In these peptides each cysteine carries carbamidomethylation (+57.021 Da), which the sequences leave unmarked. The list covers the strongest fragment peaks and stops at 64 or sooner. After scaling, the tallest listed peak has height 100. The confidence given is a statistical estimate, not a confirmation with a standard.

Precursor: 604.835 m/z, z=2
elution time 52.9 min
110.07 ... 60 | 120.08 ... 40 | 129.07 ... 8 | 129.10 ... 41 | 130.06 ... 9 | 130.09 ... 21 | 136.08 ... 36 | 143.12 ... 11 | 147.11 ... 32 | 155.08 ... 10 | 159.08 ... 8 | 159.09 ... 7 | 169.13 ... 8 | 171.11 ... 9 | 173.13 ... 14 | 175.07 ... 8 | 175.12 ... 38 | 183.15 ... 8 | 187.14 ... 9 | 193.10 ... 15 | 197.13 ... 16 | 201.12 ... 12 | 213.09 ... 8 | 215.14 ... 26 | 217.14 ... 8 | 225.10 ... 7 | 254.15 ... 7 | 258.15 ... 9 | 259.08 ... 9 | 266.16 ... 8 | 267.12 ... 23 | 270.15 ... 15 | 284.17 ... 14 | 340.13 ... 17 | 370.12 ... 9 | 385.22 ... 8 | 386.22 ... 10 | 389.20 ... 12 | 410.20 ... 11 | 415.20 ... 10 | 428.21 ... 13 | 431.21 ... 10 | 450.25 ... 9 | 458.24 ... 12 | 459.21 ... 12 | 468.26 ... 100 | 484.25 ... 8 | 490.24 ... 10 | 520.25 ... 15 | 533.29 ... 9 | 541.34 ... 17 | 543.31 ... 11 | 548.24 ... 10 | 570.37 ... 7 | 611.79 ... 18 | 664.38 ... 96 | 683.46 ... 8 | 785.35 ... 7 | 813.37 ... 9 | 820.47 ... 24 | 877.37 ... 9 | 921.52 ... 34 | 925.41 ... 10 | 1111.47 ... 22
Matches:
  SSITGVPVPSHK: firm
PTMs: none
Formula: C53H89N15O17
Calculated mass: 1207.6561 Da
Explained intensity: 45%
Backbone bonds with an ion: 7 of 11
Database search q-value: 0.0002
Source protein: 2-isopropylmalate synthase (leuA, A0A857DJ76)
Location: 273-284
Species: Dehalobacter restrictus
Peak identities:
| m/z | ion |
|---|---|
| 147.11 | y1 |
| 284.17 | y2 |
| 468.26 | y4 |
| 664.38 | y6 |
| 820.47 | y8 |
| 921.52 | y9 |
| 175.07 | b2 |
| 389.20 | b4 |
| 129.10 | y1-H2O |
| 130.09 | y1-NH3 |
| 266.16 | y2-H2O |
| 450.25 | y4-H2O |
| 270.15 | b3-H2O |
| 428.21 | b5-H2O |
| 254.15 | GVP internal |
| 258.15 | TGV internal |
| 110.07 | imm. H |

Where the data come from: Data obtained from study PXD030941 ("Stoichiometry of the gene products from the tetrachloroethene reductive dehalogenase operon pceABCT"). The sample originates from Dehalobacter restrictus. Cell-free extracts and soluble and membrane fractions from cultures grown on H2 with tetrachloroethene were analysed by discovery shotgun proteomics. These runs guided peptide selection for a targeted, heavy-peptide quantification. The digestion used trypsin. The mass spectrometer used was Orbitrap Exploris 480, with HCD as the fragmentation method.